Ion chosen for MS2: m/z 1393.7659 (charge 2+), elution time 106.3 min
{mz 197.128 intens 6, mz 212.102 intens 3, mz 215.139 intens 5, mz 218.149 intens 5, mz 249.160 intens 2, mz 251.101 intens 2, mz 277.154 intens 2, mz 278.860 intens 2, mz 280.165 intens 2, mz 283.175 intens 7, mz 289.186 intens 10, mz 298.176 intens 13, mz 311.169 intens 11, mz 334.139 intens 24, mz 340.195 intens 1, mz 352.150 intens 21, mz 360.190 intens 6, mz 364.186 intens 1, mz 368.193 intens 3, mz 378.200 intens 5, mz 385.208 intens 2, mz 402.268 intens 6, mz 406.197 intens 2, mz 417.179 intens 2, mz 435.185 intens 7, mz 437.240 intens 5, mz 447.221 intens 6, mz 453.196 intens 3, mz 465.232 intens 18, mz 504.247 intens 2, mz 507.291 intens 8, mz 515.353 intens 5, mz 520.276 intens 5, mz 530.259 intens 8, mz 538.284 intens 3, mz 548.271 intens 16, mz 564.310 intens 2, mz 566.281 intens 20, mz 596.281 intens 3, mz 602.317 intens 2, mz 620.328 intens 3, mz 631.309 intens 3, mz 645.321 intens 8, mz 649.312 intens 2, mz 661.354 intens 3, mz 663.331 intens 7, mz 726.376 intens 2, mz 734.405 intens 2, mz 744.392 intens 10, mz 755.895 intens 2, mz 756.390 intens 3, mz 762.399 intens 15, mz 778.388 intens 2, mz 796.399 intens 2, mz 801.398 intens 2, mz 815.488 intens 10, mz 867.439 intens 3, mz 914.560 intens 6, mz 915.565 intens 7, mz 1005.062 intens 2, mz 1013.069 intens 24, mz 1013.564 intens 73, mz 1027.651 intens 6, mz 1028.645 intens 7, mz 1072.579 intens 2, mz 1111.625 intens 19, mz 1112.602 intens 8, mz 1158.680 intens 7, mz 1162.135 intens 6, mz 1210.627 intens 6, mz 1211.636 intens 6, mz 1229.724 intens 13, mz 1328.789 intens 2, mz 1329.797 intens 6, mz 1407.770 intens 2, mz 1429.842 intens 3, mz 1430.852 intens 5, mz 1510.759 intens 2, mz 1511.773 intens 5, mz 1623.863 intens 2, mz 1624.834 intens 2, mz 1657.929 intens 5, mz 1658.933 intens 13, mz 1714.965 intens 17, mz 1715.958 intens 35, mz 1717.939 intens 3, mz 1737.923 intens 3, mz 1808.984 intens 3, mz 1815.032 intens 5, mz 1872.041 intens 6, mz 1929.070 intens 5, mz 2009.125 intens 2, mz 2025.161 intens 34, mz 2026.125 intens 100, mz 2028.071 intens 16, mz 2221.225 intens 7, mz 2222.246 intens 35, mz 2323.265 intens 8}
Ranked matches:
1. TSYITPVPGGVGPMTVAMLVSNVLLAAK | 99%
Modified residues: none
Molecular formula: C126H212N30O36S2
Calculated monoisotopic mass: 2785.5122 Da
Explained intensity: 40%
Taxon: Saccharomyces cerevisiae
Measured neutral mass: 2785.517 Da
Residues the ladder does not order: T1-Y3, P8-V11, P13-M14, S21-V23, A27-K28
Peak labels:
212.102 PGG internal
218.149 y2
280.165 TPV-H2O internal
289.186 y3
298.176 TPV internal
311.169 VPGG internal
334.139 b3-H2O
352.150 b3
360.190 YIT-H2O internal
364.186 SYI internal
368.193 PGGVG internal
378.200 YIT internal
402.268 y4
437.240 a4
447.221 b4-H2O
465.232 b4
507.291 PVPGGV internal
515.353 y5
538.284 a5
548.271 b5-H2O
566.281 b5
645.321 b6-H2O
663.331 b6
734.405 a7
744.392 b7-H2O
762.399 b7
815.488 y8
914.560 y9
1013.069 y21^2
1027.651 y10
1028.645 y10 M+1
1158.680 y11
1229.724 y12
1328.789 y13
1429.842 y14
1657.929 y16
1714.965 y17
2221.225 y23

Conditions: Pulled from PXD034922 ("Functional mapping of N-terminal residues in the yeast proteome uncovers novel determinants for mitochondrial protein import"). Sample organism: Saccharomyces cerevisiae. The sample: strain: BY4741; material: cells; genotype: ARD1-protein A tagged; treatment: bait Ard1p (NatA); extract: IgG affinity purification of translating ribosomes (sel-TRAP). Protease: trypsin. MS instrument: Q Exactive | fragmentation: HCD.